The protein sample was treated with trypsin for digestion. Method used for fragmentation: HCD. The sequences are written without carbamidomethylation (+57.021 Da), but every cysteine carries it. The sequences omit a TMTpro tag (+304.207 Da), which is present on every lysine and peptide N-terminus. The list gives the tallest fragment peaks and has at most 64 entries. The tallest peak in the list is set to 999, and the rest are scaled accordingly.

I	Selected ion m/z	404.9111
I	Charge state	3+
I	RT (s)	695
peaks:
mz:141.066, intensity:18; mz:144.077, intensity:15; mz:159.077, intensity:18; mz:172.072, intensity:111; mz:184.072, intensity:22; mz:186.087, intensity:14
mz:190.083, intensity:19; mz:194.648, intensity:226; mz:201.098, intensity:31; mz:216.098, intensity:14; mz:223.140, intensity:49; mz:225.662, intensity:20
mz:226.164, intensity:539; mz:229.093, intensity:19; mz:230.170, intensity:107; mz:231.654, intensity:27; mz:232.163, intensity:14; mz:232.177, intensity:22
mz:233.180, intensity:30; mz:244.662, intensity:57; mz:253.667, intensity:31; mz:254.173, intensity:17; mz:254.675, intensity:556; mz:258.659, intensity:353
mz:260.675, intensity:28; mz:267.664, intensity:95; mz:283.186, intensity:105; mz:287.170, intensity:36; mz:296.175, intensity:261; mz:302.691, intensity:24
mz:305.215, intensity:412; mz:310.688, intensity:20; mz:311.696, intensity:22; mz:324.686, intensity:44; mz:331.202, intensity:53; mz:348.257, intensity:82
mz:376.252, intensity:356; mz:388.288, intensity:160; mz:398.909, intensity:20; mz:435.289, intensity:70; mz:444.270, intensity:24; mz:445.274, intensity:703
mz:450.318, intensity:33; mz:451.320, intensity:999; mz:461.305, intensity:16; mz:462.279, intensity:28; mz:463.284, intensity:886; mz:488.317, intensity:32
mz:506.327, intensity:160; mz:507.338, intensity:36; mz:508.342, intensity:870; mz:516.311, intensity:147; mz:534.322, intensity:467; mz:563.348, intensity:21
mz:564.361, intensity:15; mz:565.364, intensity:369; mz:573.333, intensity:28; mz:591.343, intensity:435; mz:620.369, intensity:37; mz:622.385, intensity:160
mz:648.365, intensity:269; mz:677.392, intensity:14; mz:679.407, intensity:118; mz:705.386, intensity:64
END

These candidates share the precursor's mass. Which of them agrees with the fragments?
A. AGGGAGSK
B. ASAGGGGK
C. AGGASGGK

ASAGGGGK, listed as B. b and y ion matches: 3 for A, 15 for B and 9 for C.

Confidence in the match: confident, 99%
Peak labels:
- y1, 451.320
- y1^2, 226.164
- y2, 508.342
- y2^2, 254.675
- y3, 565.364
- y3^2, 283.186
- y4, 622.385
- y4^2, 311.696
- y5, 679.407
- b1, 376.252
- b2, 463.284
- b3, 534.322
- b4, 591.343
- b5, 648.365
- b6, 705.386
- b2-H2O, 445.274
- b3-H2O, 516.311
- b4-H2O, 573.333
- a1, 348.257
- a2, 435.289
- a3, 506.327
- a4, 563.348
- a5, 620.369
- a6, 677.392
- precursor-H2O^3, 398.909
- SA-H2O internal, 141.066
- SA internal, 159.077
- GGG internal, 172.072
- AGG internal, 186.087
- SAG internal, 216.098
- GGGG internal, 229.093
- whole tag, 305.215